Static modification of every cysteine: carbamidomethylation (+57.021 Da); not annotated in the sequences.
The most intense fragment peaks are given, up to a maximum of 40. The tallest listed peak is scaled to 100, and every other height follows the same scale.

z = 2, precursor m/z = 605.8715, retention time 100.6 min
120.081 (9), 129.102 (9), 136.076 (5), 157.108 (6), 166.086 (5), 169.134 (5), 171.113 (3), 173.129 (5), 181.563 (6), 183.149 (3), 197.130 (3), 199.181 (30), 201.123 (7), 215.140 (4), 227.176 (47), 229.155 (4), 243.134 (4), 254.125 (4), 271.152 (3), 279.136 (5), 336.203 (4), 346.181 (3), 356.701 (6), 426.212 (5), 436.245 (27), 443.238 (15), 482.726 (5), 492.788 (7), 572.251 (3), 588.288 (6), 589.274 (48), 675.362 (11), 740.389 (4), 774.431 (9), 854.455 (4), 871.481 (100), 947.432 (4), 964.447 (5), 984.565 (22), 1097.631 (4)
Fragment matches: {"y5": 675.362, "y6 +V": 774.431, "y7 +P": 871.481, "y7++": 436.245, "y8 +L": 984.565, "y8++": 492.788, "b2 +IL": 227.176, "y7-NH3": 854.455, "a2": 199.181, "internal PV-CO": 169.134, "internal PV": 197.130, "internal RN": 271.152, "internal PVCRNL": 740.389}
Best match: ILLPVCRNLL (prob. 99%)
PTMs: only the fixed ones
Molecular formula: C55H99N15O13S
Calculated mass: 1209.7267 Da
Cleavages seen: 4 of 9
Measured neutral mass: 1209.728 Da

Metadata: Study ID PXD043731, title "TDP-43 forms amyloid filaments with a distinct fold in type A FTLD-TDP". The material is from Homo sapiens. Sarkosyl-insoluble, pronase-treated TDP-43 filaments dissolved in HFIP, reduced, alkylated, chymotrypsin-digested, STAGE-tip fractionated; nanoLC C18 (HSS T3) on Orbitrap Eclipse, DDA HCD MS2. Cleaved with chymotrypsin. The peptide ions were fragmented by HCD; the mass spectrometer was Orbitrap Eclipse.